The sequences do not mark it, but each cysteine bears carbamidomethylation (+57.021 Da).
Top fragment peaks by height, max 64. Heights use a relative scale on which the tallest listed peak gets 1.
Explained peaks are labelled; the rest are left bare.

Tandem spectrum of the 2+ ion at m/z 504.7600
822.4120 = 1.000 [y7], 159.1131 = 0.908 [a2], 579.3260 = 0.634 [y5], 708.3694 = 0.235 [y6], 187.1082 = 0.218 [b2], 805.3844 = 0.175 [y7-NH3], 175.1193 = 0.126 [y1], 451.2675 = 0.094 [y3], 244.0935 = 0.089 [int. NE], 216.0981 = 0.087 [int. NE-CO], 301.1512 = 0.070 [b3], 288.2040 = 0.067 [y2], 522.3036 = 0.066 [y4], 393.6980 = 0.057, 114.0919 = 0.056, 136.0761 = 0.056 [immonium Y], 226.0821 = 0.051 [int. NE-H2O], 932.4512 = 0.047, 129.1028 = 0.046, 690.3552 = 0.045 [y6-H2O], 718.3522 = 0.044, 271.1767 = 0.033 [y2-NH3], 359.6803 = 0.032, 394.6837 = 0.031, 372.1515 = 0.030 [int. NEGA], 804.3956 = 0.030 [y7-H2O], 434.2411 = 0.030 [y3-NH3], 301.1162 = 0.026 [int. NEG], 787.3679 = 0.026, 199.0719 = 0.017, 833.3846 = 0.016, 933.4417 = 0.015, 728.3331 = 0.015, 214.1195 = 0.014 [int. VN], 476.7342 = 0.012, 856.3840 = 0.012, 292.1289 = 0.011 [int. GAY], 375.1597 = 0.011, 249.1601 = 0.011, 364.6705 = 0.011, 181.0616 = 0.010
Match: SVNEGAYIR
Confidence: 0.99
Calculated monoisotopic mass: 1007.5036 Da
Precursor mass error: +1.8 ppm
Intensity explained: 90%
Bonds covered: 7 of 8
Source protein: Zinc finger and BTB domain-containing protein 11 (ZBTB11, O95625)
Precursor neutral mass: 1007.505 Da
Stretches of unproven order: S1-V2

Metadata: The material is from Homo sapiens. Digestion of the proteins employed trypsin. The experiment used HCD for fragmentation.